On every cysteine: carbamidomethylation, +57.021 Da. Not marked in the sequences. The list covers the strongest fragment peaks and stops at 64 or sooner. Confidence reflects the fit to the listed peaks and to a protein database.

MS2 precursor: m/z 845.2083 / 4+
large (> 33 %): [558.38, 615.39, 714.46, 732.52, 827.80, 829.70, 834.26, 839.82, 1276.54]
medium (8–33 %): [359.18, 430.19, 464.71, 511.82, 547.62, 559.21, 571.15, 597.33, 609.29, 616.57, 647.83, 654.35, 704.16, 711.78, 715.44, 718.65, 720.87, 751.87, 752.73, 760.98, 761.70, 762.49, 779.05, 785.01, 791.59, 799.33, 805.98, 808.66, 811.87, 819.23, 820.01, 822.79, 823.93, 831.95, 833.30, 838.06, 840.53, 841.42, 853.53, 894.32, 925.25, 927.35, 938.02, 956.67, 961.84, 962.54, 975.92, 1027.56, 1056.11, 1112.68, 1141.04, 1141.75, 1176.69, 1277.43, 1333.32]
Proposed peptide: RRPDPATEGLAQGLGWFSLGLGAAEIVGGAAIAR [90%]
Modified residues: none
Monoisotopic mass: 3376.8004 Da
Share of listed intensity explained: 30%
Cleavages seen: 9 of 33
Order not shown by the fragments: R1-L10, A11-W16, F17-A24, G29-A30, I32-R34
Matched peaks: 359.18 -> y3, 430.19 -> y4, 547.62 -> b10++, 558.38 -> y6, 559.21 -> y6 isotope, 597.33 -> y7-H2O, 615.39 -> y7, 616.57 -> y7 isotope, 714.46 -> y8, 715.44 -> y8 isotope, 853.53 -> b16++, 956.67 -> y10, 962.54 -> b9-H2O, 1276.54 -> b25++

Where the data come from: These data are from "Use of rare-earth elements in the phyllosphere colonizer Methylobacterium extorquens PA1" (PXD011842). The sample derives from Methylorubrum extorquens PA1. Protease for the digest: trypsin. The instrument was Orbitrap Fusion, and the fragmentation method was HCD. Expect fragment mass errors of up to 0.5 m/z.